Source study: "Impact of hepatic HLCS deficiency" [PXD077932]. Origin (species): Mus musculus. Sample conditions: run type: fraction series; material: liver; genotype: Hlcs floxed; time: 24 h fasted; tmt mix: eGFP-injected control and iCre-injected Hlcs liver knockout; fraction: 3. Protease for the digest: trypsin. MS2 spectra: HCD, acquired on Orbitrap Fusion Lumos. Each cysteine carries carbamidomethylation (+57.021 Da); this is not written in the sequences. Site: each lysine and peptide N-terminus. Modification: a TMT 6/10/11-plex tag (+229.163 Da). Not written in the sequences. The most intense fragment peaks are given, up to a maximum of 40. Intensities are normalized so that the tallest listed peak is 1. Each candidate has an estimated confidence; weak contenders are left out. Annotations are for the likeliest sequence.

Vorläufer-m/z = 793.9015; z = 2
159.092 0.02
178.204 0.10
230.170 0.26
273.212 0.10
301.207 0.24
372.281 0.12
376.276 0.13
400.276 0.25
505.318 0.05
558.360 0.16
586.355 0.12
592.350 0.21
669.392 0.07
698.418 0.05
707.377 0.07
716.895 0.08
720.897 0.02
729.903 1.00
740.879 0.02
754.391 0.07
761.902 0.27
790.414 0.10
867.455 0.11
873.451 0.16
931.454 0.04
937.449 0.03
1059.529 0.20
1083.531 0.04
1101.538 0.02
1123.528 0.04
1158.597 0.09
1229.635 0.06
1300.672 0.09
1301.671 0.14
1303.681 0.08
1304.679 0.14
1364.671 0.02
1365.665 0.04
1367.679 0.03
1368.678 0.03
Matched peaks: 159.092 is imm(W), 230.170 is tag ion, 273.212 is a1, 301.207 is b1, 372.281 is a2, 376.276 is y1, 400.276 is b2, 505.318 is y2, 558.360 is a3, 586.355 is b3, 592.350 is y3, 669.392 is b4-64, 707.377 is y4, 761.902 is precursor-64^2, 790.414 is y5-64, 931.454 is b6-64, 937.449 is y6-64, 1123.528 is y7-64
Peptide: AVWM(+15.99)M(+15.99)DSEK, probability 99%
Theoretical neutral mass: 1585.7886 Da
Precursor mass error: -0.1 ppm
Explained intensity: 47%
Cleavages seen: 7 of 8
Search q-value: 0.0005
Taxon: Mus musculus
Stretches of unproven order: none